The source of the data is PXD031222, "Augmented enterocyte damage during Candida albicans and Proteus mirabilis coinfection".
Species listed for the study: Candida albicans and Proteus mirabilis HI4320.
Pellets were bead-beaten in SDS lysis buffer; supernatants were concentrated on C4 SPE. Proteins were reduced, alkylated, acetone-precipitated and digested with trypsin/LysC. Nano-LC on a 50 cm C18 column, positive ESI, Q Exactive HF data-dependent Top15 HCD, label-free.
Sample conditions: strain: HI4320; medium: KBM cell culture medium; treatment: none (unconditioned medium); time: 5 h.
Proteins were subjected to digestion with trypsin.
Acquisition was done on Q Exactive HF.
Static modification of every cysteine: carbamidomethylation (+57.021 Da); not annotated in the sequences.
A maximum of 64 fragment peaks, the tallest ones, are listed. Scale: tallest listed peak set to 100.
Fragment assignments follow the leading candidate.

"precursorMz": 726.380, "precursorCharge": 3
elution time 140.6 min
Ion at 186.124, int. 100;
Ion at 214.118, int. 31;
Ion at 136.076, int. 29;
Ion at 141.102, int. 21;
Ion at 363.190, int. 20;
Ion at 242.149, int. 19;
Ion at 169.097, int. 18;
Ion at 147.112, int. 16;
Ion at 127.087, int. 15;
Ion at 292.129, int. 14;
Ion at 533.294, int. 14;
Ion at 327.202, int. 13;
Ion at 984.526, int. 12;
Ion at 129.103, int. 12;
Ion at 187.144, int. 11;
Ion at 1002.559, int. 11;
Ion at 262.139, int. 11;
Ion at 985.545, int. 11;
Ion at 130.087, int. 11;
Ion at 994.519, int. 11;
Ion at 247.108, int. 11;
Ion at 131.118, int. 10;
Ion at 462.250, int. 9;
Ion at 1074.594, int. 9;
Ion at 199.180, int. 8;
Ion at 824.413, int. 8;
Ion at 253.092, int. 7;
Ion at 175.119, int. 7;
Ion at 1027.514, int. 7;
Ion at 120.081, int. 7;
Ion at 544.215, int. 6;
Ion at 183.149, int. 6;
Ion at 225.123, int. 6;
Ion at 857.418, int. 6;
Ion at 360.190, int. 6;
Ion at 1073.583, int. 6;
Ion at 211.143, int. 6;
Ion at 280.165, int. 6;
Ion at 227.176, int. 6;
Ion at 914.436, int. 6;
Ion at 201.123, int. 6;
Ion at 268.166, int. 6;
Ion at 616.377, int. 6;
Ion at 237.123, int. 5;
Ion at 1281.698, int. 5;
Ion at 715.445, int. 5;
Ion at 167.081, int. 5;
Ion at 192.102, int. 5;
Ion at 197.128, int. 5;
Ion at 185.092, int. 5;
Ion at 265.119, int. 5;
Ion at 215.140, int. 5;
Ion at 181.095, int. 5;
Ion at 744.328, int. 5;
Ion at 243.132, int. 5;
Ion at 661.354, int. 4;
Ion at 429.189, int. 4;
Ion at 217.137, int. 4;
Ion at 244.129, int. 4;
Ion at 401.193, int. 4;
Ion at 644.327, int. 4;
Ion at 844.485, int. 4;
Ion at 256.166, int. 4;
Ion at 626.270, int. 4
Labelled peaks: 147.112 is y1 | 262.139 is y2 | 363.190 is y3 | 462.250 is y4 | 533.294 is y5 | 661.354 is y6 | 824.413 is y7 | 994.519 is y9 | 214.118 is b2 | 327.202 is b3 | 129.103 is y1-H2O | 130.087 is y1-NH3 | 244.129 is y2-H2O | 644.327 is y6-NH3 | 186.124 is a2 | 199.180 is int. II-CO | 201.123 is int. IS | 227.176 is int. II | 253.092 is int. HD | 292.129 is int. YQ | 429.189 is int. SGFH | 120.081 is F immonium | 136.076 is Y immonium
Proposed peptide: NVIISGFHDSIGIYQAVTDK
Probability: 99%
Not ruled out: none in contention
Mods: none | Matched intensity: 53% | Bonds covered: 10 of 19 | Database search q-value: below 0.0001 | Protein's organism: Proteus mirabilis | Observed mass: 2176.118 Da | Residues the ladder does not order: N1-V2, I4-I11, G12-I13